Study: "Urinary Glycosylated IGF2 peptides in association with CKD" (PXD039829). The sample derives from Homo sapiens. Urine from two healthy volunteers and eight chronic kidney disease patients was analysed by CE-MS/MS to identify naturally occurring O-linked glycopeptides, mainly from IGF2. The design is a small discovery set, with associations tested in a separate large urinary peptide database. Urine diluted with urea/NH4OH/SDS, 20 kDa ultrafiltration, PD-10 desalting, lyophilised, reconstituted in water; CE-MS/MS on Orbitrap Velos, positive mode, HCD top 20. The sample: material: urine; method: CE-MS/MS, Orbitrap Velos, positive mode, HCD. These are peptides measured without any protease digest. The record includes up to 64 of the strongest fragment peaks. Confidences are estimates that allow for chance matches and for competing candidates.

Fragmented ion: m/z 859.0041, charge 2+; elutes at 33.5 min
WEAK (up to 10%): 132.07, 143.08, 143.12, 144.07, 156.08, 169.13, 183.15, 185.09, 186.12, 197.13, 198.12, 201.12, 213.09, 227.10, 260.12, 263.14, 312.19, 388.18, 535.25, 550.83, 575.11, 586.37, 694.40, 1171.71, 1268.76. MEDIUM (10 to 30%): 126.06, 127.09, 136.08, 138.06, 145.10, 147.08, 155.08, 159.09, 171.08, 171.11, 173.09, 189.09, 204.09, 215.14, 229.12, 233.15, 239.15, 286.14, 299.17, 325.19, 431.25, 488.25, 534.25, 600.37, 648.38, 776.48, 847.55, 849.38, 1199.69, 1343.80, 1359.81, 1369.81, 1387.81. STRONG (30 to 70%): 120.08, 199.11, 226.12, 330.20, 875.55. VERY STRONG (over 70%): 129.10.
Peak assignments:
mz,ion
233.15,y2 +TL
330.20,y3 +P
431.25,y4 +T
648.38,b5
776.48,b6 +K
875.55,b7 +V
550.83,b9^2 +PQ
600.37,b10^2 +V
1387.81,b12 +ST
694.40,b12^2
215.14,y2-H2O
312.19,y3-H2O
239.15,b2-NH3
1268.76,b11-H2O
1369.81,b12-H2O
847.55,a7
1359.81,a12
286.14,internal STP
325.19,internal VPQ
136.08,Imm-Y
Top candidate: VRYTKKVPQVSTPTL
Match confidence: 0.99
Also possible: none in contention
Mods: none | Matched intensity: 35% | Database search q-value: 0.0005 | Neutral mass: 1715.994 Da